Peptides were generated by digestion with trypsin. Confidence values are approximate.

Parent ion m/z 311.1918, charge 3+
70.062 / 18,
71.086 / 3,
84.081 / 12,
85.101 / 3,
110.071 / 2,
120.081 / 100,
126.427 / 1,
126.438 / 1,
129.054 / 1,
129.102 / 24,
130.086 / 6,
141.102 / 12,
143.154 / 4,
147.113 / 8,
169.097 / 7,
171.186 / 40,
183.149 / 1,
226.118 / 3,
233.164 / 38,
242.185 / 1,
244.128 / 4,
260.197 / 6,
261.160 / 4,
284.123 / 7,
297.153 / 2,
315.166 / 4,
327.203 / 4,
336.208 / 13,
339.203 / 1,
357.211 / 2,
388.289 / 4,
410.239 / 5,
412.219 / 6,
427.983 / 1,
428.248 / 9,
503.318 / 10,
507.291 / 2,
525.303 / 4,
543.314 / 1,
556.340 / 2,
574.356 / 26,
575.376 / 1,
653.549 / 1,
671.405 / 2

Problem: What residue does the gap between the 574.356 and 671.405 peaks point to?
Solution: A residue mass of 97.053, that of proline (P), matches the observed gap of 97.049.

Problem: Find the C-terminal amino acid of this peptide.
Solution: K, lysine.

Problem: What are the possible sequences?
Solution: FLPADKLK 0.99

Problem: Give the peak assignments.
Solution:
147.113 y1+
260.197 y2+
388.289 y3+
503.318 y4+
574.356 y5+
671.405 y6+
336.208 y6++
261.160 b2+
129.102 y1-H2O+
130.086 y1-NH3+
242.185 y2-H2O+
556.340 y5-H2O+
327.203 y6-H2O++
233.164 a2+
141.102 int. PA-CO
169.097 int. PA
244.128 int. DK
284.123 int. PAD
315.166 int. ADK
357.211 int. DKL
412.219 int. PADK
428.248 int. ADKL
525.303 int. PADKL
84.081 immonium K-NH3
120.081 immonium F

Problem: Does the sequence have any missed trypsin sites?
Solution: Cleavage was missed after K6, for a total of 1.

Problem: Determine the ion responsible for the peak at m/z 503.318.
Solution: m/z 503.318 is due to y4+, that is, the last 4 residues (DKLK), charge 1+.

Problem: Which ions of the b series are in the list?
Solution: b2.